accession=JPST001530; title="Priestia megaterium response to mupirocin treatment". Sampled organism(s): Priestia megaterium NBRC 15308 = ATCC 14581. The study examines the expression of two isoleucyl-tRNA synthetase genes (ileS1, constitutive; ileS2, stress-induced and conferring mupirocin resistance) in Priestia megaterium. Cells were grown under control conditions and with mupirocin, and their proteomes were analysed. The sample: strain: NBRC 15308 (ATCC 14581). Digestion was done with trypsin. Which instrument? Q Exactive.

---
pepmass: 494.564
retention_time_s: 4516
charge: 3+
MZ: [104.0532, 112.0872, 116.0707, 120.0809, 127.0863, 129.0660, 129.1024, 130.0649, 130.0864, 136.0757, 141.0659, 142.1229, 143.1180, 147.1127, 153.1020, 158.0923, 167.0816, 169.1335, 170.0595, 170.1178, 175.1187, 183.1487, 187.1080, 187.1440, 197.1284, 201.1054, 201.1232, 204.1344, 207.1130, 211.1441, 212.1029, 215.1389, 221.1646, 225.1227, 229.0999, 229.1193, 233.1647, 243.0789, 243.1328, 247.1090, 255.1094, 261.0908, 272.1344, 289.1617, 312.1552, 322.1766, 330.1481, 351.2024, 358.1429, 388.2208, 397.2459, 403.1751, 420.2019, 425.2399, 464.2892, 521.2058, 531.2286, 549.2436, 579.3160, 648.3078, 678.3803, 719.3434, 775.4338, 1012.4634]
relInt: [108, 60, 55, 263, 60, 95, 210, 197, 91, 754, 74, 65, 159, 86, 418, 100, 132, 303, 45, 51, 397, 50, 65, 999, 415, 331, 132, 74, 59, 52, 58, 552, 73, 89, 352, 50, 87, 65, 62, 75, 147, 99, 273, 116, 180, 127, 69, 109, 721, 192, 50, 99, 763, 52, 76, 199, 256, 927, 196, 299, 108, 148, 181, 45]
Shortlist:
  ELPMEYAVEMNR (99%)
Formula: C63H100N16O21S2
Calculated mass: 1480.6690 Da
Backbone bonds with an ion: 7 of 11
Source protein: FeS assembly protein SufB (sufB, A0A0B6ASY4)
Location: 443-454
Species: Priestia megaterium
Measured neutral mass: 1480.670 Da
Order not fixed by the main ion series: E1-L2, P3-Y6
Annotated peaks:
- imm(M), 104.05
- imm(R-NH3), 112.09
- imm(Y), 136.08
- y1-NH3, 158.09
- y1, 175.12
- a2, 215.14
- b2-H2O, 225.12
- b2, 243.13
- y2-NH3, 272.13
- y2, 289.16
- b3-H2O, 322.18
- PME internal, 358.14
- y3-NH3, 403.18
- y3, 420.20
- PMEY internal, 521.21
- y4-H2O, 531.23
- y4, 549.24
- y5, 648.31
- y6, 719.34